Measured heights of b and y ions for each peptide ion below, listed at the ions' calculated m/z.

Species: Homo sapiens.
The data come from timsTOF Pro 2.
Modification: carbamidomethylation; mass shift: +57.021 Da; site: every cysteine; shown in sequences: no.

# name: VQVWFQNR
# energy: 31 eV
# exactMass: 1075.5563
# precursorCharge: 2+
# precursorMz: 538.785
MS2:
228.134=798 "b2"
327.203=947 "b3"
417.220=947 "y3"
513.282=999 "b4"
564.289=474 "y4"
750.368=720 "y5"
849.437=940 "y6"

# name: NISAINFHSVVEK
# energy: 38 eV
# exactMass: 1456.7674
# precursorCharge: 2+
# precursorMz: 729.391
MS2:
276.155=334 "y2"
315.166=375 "b3"
375.224=526 "y3"
386.203=999 "b4"
474.292=473 "y4"
499.287=252 "b5"
561.324=507 "y5"
613.330=375 "b6"
698.383=422 "y6"
760.399=463 "b7"
845.452=255 "y7"
959.495=309 "y8"
1072.579=321 "y9"
1083.558=202 "b10"
1182.627=410 "b11"
1230.648=656 "y11"

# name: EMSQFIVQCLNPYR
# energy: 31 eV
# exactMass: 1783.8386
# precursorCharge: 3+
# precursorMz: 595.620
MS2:
435.235=999 "y3"
476.181=366 "b4"
525.263=972 "y8++"
549.278=895 "y4"
623.249=557 "b5"
662.362=688 "y5"
736.333=672 "b6"
822.393=197 "y6"
835.402=388 "b7"
950.451=628 "y7"

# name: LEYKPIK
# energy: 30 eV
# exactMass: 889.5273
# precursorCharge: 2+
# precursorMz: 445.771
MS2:
260.197=519 "y2"
357.250=920 "y3"
406.197=419 "b3"
485.345=416 "y4"
631.345=282 "b5"
648.408=999 "y5"
744.429=373 "b6"
777.451=577 "y6"

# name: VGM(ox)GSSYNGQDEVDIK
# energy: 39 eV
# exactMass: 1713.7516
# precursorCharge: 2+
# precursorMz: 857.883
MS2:
375.224=999 "y3"
474.292=784 "y4"
718.362=982 "y6"
812.324=595 "b8"
903.442=776 "y8"
1017.485=685 "y9"
1112.431=660 "b11"
1241.474=537 "b12"
1411.634=694 "y13"

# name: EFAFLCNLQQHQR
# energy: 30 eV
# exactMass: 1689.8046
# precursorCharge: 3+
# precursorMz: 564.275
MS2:
598.801=999 "y9++"
672.336=995 "y10++"
696.354=623 "y5"
707.854=614 "y11++"
923.481=636 "y7"
1083.511=470 "y8"

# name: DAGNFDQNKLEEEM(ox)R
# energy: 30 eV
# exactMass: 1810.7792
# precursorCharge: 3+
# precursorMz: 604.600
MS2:
322.154=553 "y2"
358.136=999 "b4"
505.204=353 "b5"
532.756=695 "y8++"
580.240=479 "y4"
596.785=523 "y9++"
620.231=308 "b6"
654.298=609 "y10++"
709.282=297 "y5"
727.833=910 "y11++"
784.854=460 "y12++"
813.365=505 "y13++"
819.341=468 "b14++"
822.366=564 "y6"
950.461=334 "y7"
990.428=390 "b9"
1192.563=327 "y9"

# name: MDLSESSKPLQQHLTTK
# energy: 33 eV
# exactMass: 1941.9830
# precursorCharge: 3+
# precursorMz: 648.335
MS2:
247.075=304 "b2"
349.208=286 "y3"
360.159=429 "b3"
447.191=238 "b4"
462.292=179 "y4"
533.306=375 "y9++"
597.354=229 "y10++"
599.351=211 "y5"
640.870=318 "y11++"
684.386=347 "y12++"
727.410=204 "y6"
748.907=297 "y13++"
750.297=218 "b7"
792.423=999 "y14++"
848.965=838 "y15++"
855.468=161 "y7"
878.392=268 "b8"
898.946=334 "b16++"
906.479=438 "y16++"
1065.605=307 "y9"
1367.764=175 "y12"

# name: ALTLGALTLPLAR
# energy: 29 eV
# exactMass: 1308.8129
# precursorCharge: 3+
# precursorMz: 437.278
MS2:
246.156=449 "y2"
285.192=77 "y5++"
286.176=351 "b3"
359.240=216 "y3"
456.282=237 "b5"
456.287=418 "y9++"
456.293=999 "y4"
527.319=386 "b6"
569.377=110 "y5"
640.403=253 "b7"
670.425=73 "y6"
741.451=206 "b8"
783.509=345 "y7"
911.567=170 "y9"

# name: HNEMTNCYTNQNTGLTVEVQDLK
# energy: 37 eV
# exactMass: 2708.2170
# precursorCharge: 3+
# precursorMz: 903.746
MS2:
754.288=731 "b12++"
779.907=999 "y14++"
804.812=442 "b13++"
889.865=825 "b15++"
931.509=836 "y8"
1050.377=894 "b8"
1054.444=573 "b18++"
1151.424=384 "b9"
1265.467=305 "b10"

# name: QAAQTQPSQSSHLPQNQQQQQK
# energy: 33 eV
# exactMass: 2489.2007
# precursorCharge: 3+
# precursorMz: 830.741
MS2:
275.171=559 "y2"
403.230=535 "y3"
563.784=925 "y9++"
628.305=674 "b6"
725.358=321 "b7"
732.371=571 "y12++"
931.959=999 "y16++"
995.988=197 "y17++"
1046.512=711 "y18++"
1110.541=501 "y19++"
1126.560=119 "y9"
1146.060=444 "y20++"
1461.708=551 "b14"

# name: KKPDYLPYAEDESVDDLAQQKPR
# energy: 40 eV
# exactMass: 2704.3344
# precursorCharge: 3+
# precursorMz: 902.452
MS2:
272.172=365 "y2"
400.267=412 "y3"
469.277=426 "b4"
538.792=999 "b9++"
585.317=689 "y10++"
656.384=546 "y5"
727.421=213 "y6"
745.424=546 "b6"
840.505=305 "y7"
980.966=736 "y17++"
1070.559=426 "y9"
1176.553=379 "y20++"
1225.079=490 "y21++"